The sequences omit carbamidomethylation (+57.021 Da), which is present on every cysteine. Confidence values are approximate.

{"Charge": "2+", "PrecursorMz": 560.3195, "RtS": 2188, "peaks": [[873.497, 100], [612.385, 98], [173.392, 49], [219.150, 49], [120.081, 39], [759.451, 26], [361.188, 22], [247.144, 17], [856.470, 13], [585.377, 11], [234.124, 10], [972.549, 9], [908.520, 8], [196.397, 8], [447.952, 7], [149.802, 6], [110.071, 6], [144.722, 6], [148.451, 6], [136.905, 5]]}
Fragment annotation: {"612.39": "y5", "759.45": "y6 +F", "873.50": "y7 +N", "247.14": "b2 +FV", "361.19": "b3 +N", "856.47": "y7-17", "219.15": "a2", "120.08": "Imm-F"}
Candidates, best first:
* FVNFPLVQR 0.99
Mods: none
Formula: C54H82N14O12
Theoretical neutral mass: 1118.6237 Da
Precursor error: +0.7 ppm
Share of listed intensity explained: 74%
Cleavages seen: 3 of 8
From protein: Glycine--tRNA ligase (glyQS, A0A0D8FUN0)
Protein positions: 151-159
Species: Ferrimicrobium acidiphilum
Specificity: one end was not made by the enzyme
Residues the ladder does not order: F1-V2, P5-R9

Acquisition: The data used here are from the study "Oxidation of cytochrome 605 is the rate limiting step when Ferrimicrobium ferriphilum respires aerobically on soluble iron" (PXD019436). Species sampled: Ferrimicrobium acidiphilum DSM 19497. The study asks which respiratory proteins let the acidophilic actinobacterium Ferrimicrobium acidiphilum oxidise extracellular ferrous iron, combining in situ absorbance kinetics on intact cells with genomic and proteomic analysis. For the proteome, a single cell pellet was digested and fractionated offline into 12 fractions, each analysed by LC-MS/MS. Protease used: trypsin. MS2 spectra: HCD, acquired on Orbitrap Fusion.